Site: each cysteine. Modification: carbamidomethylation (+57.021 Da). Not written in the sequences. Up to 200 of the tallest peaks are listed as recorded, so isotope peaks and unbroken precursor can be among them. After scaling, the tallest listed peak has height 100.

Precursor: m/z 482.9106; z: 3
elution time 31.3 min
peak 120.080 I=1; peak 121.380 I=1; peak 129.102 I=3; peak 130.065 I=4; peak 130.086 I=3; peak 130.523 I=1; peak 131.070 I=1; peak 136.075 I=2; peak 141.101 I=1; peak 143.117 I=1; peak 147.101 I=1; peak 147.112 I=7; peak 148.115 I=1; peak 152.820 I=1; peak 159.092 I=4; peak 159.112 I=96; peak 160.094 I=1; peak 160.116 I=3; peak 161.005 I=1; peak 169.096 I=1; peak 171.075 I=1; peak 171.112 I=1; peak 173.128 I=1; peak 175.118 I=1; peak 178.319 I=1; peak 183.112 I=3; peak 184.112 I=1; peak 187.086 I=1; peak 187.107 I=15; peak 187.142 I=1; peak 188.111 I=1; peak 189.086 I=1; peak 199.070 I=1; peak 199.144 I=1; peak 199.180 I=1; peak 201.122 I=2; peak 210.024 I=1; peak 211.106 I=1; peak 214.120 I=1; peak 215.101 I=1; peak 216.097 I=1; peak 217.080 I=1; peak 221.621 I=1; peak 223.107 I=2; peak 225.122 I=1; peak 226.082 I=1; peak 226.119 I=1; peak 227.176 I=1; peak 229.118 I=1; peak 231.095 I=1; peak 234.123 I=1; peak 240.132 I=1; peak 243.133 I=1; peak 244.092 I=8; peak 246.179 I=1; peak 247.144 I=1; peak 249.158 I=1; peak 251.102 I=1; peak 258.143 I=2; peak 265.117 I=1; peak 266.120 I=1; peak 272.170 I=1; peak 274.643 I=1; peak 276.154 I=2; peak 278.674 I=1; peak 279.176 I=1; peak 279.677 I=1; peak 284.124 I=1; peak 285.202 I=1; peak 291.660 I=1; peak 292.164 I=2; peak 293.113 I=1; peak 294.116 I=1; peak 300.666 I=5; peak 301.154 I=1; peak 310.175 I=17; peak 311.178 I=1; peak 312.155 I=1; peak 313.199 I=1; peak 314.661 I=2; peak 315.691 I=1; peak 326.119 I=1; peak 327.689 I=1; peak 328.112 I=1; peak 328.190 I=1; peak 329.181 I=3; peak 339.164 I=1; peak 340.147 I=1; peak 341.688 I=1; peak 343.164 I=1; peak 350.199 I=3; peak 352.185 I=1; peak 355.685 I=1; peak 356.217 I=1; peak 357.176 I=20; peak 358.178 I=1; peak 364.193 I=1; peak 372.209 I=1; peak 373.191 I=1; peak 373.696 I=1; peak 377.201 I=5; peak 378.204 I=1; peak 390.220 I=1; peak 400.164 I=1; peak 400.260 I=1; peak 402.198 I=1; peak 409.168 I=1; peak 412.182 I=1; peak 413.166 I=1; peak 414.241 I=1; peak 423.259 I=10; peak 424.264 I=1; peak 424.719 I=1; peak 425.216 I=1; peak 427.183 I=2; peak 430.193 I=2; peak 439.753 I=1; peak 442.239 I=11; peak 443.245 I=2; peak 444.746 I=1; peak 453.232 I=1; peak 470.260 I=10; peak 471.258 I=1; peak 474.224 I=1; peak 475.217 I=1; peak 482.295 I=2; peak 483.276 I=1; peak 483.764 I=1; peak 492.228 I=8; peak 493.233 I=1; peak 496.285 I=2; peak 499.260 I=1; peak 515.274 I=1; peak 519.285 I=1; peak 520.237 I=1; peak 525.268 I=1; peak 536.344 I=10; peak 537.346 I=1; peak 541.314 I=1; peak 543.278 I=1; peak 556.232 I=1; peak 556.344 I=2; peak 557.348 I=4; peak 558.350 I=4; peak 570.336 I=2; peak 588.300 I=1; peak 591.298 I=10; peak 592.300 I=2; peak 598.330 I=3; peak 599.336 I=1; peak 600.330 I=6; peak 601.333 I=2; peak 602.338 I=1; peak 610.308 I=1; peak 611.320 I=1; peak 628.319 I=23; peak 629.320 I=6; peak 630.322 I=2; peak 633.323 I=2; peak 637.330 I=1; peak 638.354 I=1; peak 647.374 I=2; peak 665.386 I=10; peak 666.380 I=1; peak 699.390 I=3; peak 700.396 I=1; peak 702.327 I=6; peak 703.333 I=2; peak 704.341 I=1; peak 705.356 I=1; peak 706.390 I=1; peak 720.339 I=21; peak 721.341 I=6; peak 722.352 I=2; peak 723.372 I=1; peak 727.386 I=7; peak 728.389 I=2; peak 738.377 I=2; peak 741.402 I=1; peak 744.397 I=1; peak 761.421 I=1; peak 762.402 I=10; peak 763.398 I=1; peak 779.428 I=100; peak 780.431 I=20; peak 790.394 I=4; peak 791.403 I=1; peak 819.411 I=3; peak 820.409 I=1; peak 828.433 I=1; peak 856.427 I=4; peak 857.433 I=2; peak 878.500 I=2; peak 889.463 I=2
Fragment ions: 129.102: y1-H2O; 130.086: y1-NH3; 147.112: y1; 148.115: y1 isotope; 159.092: imm(W); 160.094: imm(W) isotope; 221.621: b4++; 258.143: y2-H2O; 276.154: y2; 285.202: a3; 313.199: b3; 314.661: b5++; 355.685: b6-NH3++; 364.193: b6++; 377.201: y3; 378.204: y3 isotope; 414.241: a4; 425.216: b4-NH3; 442.239: b4; 443.245: b4 isotope; 492.228: y4; 493.233: y4 isotope; 591.298: y5; 592.300: y5 isotope; 610.308: b5-H2O; 628.319: b5; 629.320: b5 isotope; 630.322: b5 2nd isotope; 699.390: a6; 700.396: a6 isotope; 702.327: y6-H2O; 703.333: y6-H2O isotope; 704.341: y6-H2O 2nd isotope; 720.339: y6; 721.341: y6 isotope; 727.386: b6; 728.389: b6 isotope; 819.411: y7; 820.409: y7 isotope; 828.433: a7; 856.427: b7; 857.433: b7 isotope
Rank 1: GRVEWVEVDTEK, 0.99
Mods: none
Elemental formula: C63H99N17O22
Calculated mass: 1445.7151 Da
Explained intensity: 24%
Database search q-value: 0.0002
Observed mass: 1445.710 Da
Residues the ladder does not order: G1-V3
Probable co-eluting peptide: SVNELIYK (2+, m/z 483.27): 187.107: b2; 310.175: y2; 423.259: y3; 430.193: b4; 536.344: y4; 543.278: b5; 665.386: y5; 779.428: y6; 878.500: y7

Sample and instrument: The proteins were cleaved with trypsin. Fragmentation by HCD; spectra measured on LTQ Orbitrap Elite.